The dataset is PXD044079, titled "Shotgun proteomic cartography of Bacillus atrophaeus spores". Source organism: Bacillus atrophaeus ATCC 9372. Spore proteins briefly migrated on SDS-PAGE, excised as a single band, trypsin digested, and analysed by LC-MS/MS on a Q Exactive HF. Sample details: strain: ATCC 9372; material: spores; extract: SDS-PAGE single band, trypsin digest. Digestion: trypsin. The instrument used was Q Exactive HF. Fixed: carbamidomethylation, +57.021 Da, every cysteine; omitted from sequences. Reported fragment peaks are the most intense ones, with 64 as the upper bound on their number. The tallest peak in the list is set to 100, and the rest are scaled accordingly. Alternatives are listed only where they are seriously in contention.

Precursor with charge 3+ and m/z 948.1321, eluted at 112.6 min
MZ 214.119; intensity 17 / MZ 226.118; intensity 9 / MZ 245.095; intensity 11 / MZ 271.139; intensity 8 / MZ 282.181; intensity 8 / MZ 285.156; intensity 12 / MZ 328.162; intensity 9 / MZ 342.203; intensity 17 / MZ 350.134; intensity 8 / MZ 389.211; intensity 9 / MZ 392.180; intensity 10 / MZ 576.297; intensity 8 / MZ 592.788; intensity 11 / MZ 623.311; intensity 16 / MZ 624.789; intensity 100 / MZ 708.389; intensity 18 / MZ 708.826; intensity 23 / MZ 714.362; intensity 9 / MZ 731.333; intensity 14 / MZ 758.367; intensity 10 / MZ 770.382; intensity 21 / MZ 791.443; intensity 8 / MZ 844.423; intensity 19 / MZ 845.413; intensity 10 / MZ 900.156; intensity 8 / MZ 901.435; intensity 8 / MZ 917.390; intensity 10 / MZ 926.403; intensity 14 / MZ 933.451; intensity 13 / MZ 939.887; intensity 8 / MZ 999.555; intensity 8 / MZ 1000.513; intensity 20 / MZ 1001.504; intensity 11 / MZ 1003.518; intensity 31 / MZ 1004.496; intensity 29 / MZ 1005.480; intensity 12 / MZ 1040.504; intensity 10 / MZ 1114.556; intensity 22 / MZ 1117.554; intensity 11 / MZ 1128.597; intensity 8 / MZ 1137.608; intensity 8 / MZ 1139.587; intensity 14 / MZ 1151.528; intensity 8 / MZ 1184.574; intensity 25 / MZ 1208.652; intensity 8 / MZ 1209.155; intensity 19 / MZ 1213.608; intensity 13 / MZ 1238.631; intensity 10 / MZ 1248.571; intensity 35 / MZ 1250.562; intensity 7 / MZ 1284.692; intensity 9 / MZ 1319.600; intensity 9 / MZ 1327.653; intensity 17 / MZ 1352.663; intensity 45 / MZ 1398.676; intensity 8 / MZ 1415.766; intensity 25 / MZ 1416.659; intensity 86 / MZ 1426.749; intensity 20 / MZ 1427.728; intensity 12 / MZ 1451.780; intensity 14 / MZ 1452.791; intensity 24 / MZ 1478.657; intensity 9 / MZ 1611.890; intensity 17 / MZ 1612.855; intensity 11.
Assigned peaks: 389.21 = y4, 623.31 = y6, 770.38 = y7, 933.45 = y8, 1004.50 = y9, 1151.53 = y10, 1248.57 = y11, 624.79 = y11 2+, 1319.60 = y12, 1416.66 = y13, 708.83 = y13 2+, 758.37 = y14 2+, 731.33 = b7, 844.42 = b8, 901.44 = b9, 1000.51 = b10, 1114.56 = b11, 1213.61 = b12, 1327.65 = b13, 1426.75 = b14, 1184.57 = y11-CH4SO, 592.79 = y11-CH4SO 2+, 1352.66 = y13-CH4SO, 1398.68 = y13-H2O, 226.12 = b2-H2O, 214.12 = VN internal, 245.10 = PM[Oxidation] internal, 271.14 = GVN internal, 328.16 = NVN internal
Putative peptide: DKIDAGMIGVNVNVPAPM[Oxidation]AYFSFAGNK
Certainty: 99%
Next best: none
Modifications: oxidation on M18 | Formula: C127H196N32O38S2 | Matched intensity: 60% | From protein: Malonate-semialdehyde dehydrogenase (iolA, A0ABN3Z6U2) | Position in protein: 429-455 | Species: Bacillus atrophaeus | Neutral mass: 2841.374 Da | Stretches of unproven order: D1-M7, S22-F23, A24-K27